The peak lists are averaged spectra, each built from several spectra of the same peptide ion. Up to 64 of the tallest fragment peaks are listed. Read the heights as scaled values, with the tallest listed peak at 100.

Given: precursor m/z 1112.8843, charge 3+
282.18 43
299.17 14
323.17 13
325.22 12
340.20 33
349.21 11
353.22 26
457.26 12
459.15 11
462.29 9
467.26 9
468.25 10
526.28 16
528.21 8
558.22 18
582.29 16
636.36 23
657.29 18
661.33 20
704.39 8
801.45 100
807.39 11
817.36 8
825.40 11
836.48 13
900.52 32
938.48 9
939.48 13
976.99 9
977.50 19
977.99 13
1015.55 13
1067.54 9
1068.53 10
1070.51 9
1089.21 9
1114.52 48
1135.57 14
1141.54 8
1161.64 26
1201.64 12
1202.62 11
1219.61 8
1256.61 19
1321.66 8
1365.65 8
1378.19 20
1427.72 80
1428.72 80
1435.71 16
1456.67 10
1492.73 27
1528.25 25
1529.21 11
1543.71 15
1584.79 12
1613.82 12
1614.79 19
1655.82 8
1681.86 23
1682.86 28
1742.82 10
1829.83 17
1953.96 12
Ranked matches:
  APLANN[Deamidated]GSVLEQSTPN[Deamidated]KWPEWDVPGGQLTTK: 0.95
PTMs: deamidation on N6 and deamidation on N16 | Molecular formula: C148H226N38O50 | Share of listed intensity explained: 61% | Bond coverage: 19 of 30 | Organism: Escherichia coli | Stretches of unproven order: G7-V9, Q12-T14, P15-K17, P19-E20, G25-Q27, T29-K31
Interpreted peaks:
m/z 349.21: y3
m/z 462.29: y4
m/z 704.39: y7
m/z 801.45: y8
m/z 900.52: y9
m/z 1015.55: y10
m/z 1201.64: y11
m/z 1427.72: y13
m/z 1613.82: y14
m/z 807.39: y14++
m/z 1953.96: y17
m/z 977.50: y17++
m/z 1135.57: y20++
m/z 1256.61: y22++
m/z 1378.19: y25++
m/z 1435.71: y26++
m/z 1492.73: y27++
m/z 1528.25: y28++
m/z 1584.79: y29++
m/z 1089.21: y30+++
m/z 282.18: b3
m/z 353.22: b4
m/z 467.26: b5
m/z 582.29: b6
m/z 825.40: b9
m/z 938.48: b10
m/z 1067.54: b11
m/z 1068.53: b20++
m/z 1365.65: b14-H2O
m/z 325.22: a4
m/z 299.17: internal-LAN
m/z 528.21: internal-PEWD
m/z 977.99: y17++ 13C
m/z 1428.72: y13 13C

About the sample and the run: Sample: Escherichia coli. Fragmentation | HCD.